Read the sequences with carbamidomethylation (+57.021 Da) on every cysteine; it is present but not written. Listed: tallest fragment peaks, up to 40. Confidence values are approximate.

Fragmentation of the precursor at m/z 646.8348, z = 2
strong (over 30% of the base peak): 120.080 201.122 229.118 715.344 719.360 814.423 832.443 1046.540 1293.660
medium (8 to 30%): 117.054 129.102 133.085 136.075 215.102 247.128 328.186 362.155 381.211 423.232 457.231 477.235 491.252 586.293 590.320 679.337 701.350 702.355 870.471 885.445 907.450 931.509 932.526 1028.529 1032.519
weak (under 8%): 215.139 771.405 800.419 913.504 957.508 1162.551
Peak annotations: [(247.128, "y2+"), (362.155, "y3+"), (215.139, "b2+"), (491.252, "b4+"), (590.320, "b5+"), (719.360, "b6+"), (832.443, "b7+"), (931.509, "b8+"), (1046.540, "b9+"), (229.118, "y2-H2O+"), (701.350, "b6-H2O+"), (913.504, "b8-H2O+"), (1028.529, "b9-H2O+"), (215.102, "VD internal"), (328.186, "LVD internal"), (457.231, "ELVD internal"), (477.235, "TFEV internal"), (120.080, "imm(F)")]
Possible sequences:
1) LTFEVELVDID (prob. 0.99)
Mods: none
Precursor mass error: +0.2 ppm
Protein match: Peptidyl-prolyl cis-trans isomerase FKBP3 (FKBP3, Q00688)
Location: 214-224
Protein's organism: Homo sapiens
Neutral mass: 1291.655 Da

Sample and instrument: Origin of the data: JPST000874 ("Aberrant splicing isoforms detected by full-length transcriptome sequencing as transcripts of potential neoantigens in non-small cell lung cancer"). Sample species: Homo sapiens. Cell lysates digested with Lys-C/trypsin using phase-transfer surfactant protocol, peptides fractionated into eight SCX-StageTip fractions, desalted; nanoLC C18 (acetic acid/ACN gradient) on Orbitrap Fusion Lumos, HCD data-dependent MS2. Sample conditions: material: cultured cells; health: non-small cell lung cancer; strain: VMRC-LCD; extract: tryptic peptides, SCX-StageTip fractionated. Cleavage enzyme: trypsin. Data acquired on Orbitrap Fusion Lumos.